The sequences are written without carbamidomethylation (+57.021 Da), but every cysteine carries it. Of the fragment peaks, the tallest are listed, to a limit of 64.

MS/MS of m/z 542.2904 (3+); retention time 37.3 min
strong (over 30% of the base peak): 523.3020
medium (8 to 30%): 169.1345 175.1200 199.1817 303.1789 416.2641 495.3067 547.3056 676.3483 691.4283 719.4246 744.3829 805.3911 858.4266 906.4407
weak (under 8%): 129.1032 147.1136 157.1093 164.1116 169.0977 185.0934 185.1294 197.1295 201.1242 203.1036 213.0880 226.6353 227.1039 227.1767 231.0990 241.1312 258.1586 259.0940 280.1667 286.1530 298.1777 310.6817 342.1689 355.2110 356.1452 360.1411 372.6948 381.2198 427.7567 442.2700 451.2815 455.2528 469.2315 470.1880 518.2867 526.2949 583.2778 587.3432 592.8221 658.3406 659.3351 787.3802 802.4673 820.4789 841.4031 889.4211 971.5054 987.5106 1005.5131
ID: RTPPAPVTEEMLQR (0.99)
Modified residues: none
Chemical formula: C69H117N21O22S
Calculated mass: 1623.8403 Da
Precursor error: +5.6 ppm
Cleavages seen: 12 of 13
Protein: Stabilizer of axonemal microtubules 5 (SAXO5, Q8NA69)
Protein positions: 418-431
Species: Homo sapiens
Neutral mass: 1623.849 Da
Assigned peaks:
* 523.30 = b5
* 495.31 = a5
* 676.35 = y5
* 906.44 = y7
* 547.31 = y4
* 691.43 = a7
* 169.13 = PV-CO internal
* 175.12 = y1
* 719.42 = b7
* 416.26 = y3
* 805.39 = y6
* 303.18 = y2
* 310.68 = b6++
* 280.17 = PVT-H2O internal
* 231.10 = TE internal
* 197.13 = PV internal
* 258.16 = b2
* 203.10 = TE-CO internal
* 286.15 = y2-NH3
* 298.18 = PVT internal
* 201.12 = VT internal
* 1005.51 = y8
* 787.38 = y6-H2O
* 241.13 = b2-NH3
* 360.14 = TEE internal
* 658.34 = y5-H2O
* 169.10 = PA internal
* 802.47 = b8-H2O
* 820.48 = b8
* 157.11 = y1-H2O
* 259.09 = EE internal
* 355.21 = b3
* 213.09 = TE-H2O internal
* 889.42 = y7-NH3
* 226.64 = b4++

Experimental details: Material from Homo sapiens was analysed. Spectra were acquired by HCD fragmentation.